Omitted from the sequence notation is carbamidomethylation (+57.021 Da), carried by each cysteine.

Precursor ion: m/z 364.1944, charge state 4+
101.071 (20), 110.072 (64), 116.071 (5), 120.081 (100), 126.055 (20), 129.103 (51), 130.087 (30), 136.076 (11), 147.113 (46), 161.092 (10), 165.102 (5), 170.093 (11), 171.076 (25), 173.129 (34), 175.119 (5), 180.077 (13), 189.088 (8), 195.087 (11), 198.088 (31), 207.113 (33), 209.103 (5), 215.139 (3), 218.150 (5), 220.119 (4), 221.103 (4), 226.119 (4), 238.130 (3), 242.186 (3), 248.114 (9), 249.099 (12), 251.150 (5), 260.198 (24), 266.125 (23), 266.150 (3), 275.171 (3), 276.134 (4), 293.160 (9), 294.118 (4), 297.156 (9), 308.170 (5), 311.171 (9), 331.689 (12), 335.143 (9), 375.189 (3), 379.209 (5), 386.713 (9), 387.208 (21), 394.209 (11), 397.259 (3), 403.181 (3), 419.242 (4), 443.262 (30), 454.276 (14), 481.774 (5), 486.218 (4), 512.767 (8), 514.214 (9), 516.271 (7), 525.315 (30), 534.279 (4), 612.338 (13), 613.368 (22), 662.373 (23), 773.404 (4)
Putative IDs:
* QSLTSFQHAGHLK (confidence 0.99)
Chemical formula: C64H100N20O19
Cleavages seen: 7 of 12
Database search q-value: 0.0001
Ion assignments: a1 (101.071); imm H (110.072); imm F (120.081); y1-H2O (129.103); y1-NH3 (130.087); y1 (147.113); int. TS-CO (161.092); int. TS-H2O (171.076); int. TS (189.088); int. GH (195.087); b2-H2O (198.088); int. HA (209.103); int. LT (215.139); int. QH-CO (238.130); y2-H2O (242.186); int. HL (251.150); y2 (260.198); int. QH (266.125); int. FQ (276.134); int. GHL (308.170); b3-H2O (311.171); y6++ (331.689); int. AGHL (379.209); y7-NH3++ (387.208); y3 (397.259); int. HAGH (403.181); y4 (454.276); y9++ (512.767); y5 (525.315); y6 (662.373); y7-NH3 (773.404)

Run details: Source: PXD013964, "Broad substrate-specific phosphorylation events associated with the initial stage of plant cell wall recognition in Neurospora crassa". The material is from Neurospora crassa. Sample conditions: strain: FGSC 2489; genotype: wild type; medium: Vogel's salts, pre-grown on 2% sucrose; treatment: D-galacturonic acid + L-rhamnose; dose: 1 mM each; time: 2 minute. Proteolysis: trypsin. The peptides were measured on Q Exactive.